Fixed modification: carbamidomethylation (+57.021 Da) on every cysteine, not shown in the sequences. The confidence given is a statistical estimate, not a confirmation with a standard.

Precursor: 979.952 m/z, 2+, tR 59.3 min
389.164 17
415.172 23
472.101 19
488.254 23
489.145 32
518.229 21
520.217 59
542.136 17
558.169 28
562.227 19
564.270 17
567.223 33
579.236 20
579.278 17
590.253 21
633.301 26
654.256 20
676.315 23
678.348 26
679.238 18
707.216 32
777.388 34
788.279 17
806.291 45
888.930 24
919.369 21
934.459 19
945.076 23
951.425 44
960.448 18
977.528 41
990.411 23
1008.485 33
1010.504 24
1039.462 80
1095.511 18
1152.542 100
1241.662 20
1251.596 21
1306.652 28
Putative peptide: FM[Oxidation]GSGASPLSPDVM[Oxidation]DFLR, probability 60% / something else, probability 40%
Neutral mass: 1957.889 Da
Peaks accounted for: b_6 = 567.223 | b_7-CH4SO = 590.253 | b_7 = 654.256 | b_10 = 951.425 | y_8 = 1008.485 | y_9 = 1095.511
Probably co-isolated: DEDESMVLADDAEDLYK (2+), giving b_4 = 489.145 | b_6 = 707.216 | b_7 = 806.291 | b_8 = 919.369 | b_9 = 990.411 | y_9 = 1039.462 | y_10 = 1152.542

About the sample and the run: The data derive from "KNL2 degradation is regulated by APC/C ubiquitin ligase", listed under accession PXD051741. Sample organism: Arabidopsis thaliana. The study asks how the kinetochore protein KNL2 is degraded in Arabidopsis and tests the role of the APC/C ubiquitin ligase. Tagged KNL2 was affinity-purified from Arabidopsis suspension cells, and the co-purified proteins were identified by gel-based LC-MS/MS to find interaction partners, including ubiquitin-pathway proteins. Experimental condition: extract: IgG bead affinity purification, in-gel tryptic digest. Protease used: trypsin. The instrument was maXis.